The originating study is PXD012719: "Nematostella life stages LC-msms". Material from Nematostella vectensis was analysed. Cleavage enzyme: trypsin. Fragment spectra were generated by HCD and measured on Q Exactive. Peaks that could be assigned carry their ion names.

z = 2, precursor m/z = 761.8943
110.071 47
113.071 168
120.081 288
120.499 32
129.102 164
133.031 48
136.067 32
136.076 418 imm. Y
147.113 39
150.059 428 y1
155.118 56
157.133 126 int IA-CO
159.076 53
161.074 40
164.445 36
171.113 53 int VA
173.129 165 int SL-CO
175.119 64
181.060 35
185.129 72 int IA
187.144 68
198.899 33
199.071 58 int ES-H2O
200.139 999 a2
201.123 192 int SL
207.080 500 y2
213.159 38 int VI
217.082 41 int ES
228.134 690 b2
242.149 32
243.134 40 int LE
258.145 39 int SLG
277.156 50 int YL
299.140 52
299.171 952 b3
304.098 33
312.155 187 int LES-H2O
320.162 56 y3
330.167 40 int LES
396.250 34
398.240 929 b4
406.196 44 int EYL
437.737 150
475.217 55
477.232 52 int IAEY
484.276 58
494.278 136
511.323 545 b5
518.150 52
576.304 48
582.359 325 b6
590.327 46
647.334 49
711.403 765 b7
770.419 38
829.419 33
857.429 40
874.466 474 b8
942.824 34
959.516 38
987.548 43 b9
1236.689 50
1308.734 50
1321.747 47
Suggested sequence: (cam)-AVAVIAEYLESLGM
Conf.: likely, 75%